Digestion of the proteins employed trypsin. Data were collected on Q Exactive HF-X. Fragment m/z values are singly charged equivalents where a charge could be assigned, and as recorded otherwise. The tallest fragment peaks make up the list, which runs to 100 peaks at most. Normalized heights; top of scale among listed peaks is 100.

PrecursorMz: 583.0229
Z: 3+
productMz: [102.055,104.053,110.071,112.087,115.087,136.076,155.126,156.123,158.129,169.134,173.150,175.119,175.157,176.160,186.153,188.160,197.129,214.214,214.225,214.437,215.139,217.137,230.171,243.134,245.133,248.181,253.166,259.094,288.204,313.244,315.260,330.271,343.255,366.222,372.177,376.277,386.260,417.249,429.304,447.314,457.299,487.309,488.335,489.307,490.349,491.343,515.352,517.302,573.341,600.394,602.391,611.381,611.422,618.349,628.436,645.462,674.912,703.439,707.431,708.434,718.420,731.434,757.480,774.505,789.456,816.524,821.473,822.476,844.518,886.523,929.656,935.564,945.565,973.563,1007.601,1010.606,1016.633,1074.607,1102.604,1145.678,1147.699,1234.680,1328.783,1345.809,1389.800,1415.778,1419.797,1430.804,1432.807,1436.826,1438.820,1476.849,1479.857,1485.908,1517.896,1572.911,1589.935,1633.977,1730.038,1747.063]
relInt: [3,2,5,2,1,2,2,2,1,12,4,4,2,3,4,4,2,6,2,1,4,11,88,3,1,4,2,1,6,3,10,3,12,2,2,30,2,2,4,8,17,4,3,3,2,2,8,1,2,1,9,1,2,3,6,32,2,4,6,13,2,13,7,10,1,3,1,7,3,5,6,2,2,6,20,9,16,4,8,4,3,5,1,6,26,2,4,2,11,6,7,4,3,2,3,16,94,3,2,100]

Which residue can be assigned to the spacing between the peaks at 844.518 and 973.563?
Here the gap is 129.045, a match for glutamate (E) with its residue mass of 129.043.

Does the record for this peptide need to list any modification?
Yes (a TMT 6/10/11-plex tag on K3 and a TMT 6/10/11-plex tag on K10).

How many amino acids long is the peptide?
Residues: 10.

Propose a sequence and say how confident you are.
LMK(tmt)ELEEIRK(tmt), probability 99%

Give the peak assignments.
{"376.28": "y1", "645.46": "y3", "774.51": "y4", "1016.63": "y6", "1145.68": "y7", "573.34": "y7²⁺", "1633.98": "y9", "245.13": "b2", "602.39": "b3", "731.43": "b4", "366.22": "b4²⁺", "844.52": "b5", "973.56": "b6", "1102.60": "b7", "515.35": "y2-NH3", "628.44": "y3-NH3", "757.48": "y4-NH3", "886.52": "y5-NH3", "1485.91": "y8-NH3", "217.14": "a2", "703.44": "a4", "816.52": "a5", "945.57": "a6", "1074.61": "a7", "1747.06": "prec", "372.18": "internal ELE", "600.39": "internal K(tmt)EL", "618.35": "internal MK(tmt)E", "102.06": "imm E", "104.05": "imm M", "112.09": "imm R-NH3", "230.17": "whole tag"}

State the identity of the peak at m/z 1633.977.
The signal at m/z 1633.977 corresponds to y9, namely the last 9 residues (MKELEEIRK), charge 1+.